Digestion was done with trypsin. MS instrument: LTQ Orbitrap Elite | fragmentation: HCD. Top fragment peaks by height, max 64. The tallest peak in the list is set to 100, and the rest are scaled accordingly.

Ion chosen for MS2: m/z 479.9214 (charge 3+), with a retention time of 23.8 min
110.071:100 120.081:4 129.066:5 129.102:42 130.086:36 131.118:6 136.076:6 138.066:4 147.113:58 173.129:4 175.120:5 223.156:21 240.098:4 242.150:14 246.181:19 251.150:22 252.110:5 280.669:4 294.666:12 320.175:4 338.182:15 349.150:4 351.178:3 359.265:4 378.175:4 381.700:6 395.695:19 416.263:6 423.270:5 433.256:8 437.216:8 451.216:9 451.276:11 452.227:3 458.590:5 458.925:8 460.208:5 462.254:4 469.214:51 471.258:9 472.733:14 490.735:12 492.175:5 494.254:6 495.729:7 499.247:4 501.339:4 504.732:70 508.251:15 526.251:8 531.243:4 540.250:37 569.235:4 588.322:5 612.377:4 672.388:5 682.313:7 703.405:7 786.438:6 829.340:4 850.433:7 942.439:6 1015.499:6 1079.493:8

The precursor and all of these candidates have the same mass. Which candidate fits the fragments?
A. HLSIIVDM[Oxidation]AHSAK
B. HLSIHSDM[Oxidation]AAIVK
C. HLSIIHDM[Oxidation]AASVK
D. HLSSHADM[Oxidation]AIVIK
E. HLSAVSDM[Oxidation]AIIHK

B

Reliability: 99%
Fragment assignments: imm. H 110.071, y1-H2O 129.102, y1-NH3 130.086, y1 147.113, a2 223.156, y2 246.181, b2 251.150, b5^2 294.666, b3-H2O 320.175, b3 338.182, y3 359.265, b7^2 395.695, b4-H2O 433.256, p-CH4SO^3 458.590, p-CH4SO^3 isotope 458.925, b8-H2O^2 460.208, y9-CH4SO^2 462.254, b8^2 469.214, y9^2 494.254, b9-H2O^2 495.729, y5 501.339, b9^2 504.732, b10-H2O^2 531.243, b10^2 540.250, b5 588.322, y8-CH4SO 786.438, y8 850.433, b10-CH4SO 1015.499, b10 1079.493